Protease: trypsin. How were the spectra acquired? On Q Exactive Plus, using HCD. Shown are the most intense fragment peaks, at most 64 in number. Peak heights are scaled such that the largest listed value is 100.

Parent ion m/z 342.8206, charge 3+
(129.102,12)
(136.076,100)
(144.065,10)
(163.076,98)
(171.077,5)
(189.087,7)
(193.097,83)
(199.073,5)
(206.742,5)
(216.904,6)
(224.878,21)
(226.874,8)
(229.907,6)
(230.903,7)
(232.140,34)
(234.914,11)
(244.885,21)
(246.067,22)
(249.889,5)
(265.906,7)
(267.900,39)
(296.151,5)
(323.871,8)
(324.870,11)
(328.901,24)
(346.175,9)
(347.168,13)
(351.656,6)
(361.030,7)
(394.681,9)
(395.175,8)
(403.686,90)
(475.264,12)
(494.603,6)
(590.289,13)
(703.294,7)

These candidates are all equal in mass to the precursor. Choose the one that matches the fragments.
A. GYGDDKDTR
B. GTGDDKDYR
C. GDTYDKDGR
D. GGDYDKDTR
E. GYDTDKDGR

E; GYDTDKDGR.

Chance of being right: 0.99
Peak labels: y(2) = 232.140, y(3) = 347.168, y(4) = 475.264, y(5) = 590.289, y(6)++ = 346.175, y(7)++ = 403.686, y(7)-H2O++ = 394.681, y(7)-NH3++ = 395.175, a(2) = 193.097, immonium Y = 136.076